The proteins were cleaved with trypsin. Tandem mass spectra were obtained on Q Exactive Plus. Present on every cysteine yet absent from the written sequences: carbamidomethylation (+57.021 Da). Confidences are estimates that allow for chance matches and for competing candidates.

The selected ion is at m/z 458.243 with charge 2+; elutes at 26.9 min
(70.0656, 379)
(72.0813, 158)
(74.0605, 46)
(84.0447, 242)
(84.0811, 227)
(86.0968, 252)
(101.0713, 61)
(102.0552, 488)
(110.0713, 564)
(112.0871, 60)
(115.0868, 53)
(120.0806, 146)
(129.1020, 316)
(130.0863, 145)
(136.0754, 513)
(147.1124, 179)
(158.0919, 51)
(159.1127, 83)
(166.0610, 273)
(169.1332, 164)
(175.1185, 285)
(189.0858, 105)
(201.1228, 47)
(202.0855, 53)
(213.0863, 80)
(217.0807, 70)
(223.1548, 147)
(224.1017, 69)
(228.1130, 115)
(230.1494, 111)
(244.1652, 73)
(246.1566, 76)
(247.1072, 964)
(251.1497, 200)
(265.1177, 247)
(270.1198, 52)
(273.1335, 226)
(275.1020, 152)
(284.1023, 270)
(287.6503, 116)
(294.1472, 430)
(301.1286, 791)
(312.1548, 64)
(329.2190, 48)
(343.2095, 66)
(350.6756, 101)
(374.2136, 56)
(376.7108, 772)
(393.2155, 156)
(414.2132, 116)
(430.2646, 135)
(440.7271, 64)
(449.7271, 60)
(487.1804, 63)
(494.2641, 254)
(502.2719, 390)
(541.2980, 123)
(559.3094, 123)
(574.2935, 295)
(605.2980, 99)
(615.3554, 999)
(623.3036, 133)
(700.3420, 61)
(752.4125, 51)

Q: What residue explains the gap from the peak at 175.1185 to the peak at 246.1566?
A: The residue matching the gap of 71.0381 is alanine (A), residue mass 71.0371.

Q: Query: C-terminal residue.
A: R, that is, arginine.

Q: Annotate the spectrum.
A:
m/z 175.1185: y1
m/z 246.1566: y2
m/z 374.2136: y3
m/z 502.2719: y4
m/z 615.3554: y5
m/z 752.4125: y6
m/z 376.7108: y6++
m/z 301.1286: b2
m/z 414.2132: b3
m/z 158.0919: y1-NH3
m/z 273.1335: a2
m/z 449.7271: precursor-NH3++
m/z 84.0447: imm(Q-NH3)
m/z 86.0968: imm(L/I)
m/z 101.0713: imm(Q)
m/z 110.0713: imm(H)
m/z 112.0871: imm(R-NH3)
m/z 136.0754: imm(Y)

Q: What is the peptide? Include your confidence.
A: YHLQQAR
Reliability: almost certain

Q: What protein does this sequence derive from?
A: Transcription factor E3 (Tfe3, Q64092), residues 188 to 194.

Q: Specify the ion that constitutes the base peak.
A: The peak at m/z 615.3554 belongs to y5, i.e. the last 5 residues (LQQAR), charge 1+.